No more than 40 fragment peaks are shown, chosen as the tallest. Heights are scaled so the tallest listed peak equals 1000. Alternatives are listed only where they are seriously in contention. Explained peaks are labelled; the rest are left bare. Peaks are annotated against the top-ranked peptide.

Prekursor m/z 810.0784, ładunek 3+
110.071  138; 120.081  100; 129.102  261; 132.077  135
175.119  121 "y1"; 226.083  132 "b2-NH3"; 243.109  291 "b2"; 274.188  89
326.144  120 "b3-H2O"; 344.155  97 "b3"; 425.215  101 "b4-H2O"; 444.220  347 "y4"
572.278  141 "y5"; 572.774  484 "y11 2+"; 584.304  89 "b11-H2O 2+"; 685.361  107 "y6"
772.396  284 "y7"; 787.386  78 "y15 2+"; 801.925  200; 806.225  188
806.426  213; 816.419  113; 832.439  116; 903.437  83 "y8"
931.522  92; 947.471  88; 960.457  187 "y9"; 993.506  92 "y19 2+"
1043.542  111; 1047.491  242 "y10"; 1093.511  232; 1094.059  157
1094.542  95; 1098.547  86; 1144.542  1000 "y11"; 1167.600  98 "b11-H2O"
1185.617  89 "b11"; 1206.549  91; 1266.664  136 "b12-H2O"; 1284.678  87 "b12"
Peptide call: NQTVADIIKDSVPSGMSIQPGDR, very high, 99%
Chemical formula: C101H170N30O37S
Calculated monoisotopic mass: 2427.2064 Da
Precursor error: +2.9 ppm
Intensity explained: 64%
Backbone bonds with an ion: 14 of 22
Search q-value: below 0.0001
From protein: Uncharacterized protein (Amuc_1230, B2URH0)
Residues: 238-260
Taxon: Akkermansia muciniphila
Order not fixed by the main ion series: N1-Q2, A5-I8, K9-S11, P20-D22

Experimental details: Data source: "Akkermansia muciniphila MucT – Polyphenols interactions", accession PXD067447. Organism of origin: Akkermansia muciniphila ATCC BAA-835. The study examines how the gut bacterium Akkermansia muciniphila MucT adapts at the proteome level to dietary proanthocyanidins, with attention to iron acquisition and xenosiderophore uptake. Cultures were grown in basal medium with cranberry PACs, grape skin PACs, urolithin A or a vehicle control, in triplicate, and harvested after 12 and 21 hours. Conditions of this sample: strain: MucT (ATCC BAA-835); material: cells; medium: basal medium; treatment: vehicle control; time: 12 h. The digestion used trypsin. Spectra were acquired by HCD fragmentation; the instrument was Orbitrap Exploris 480.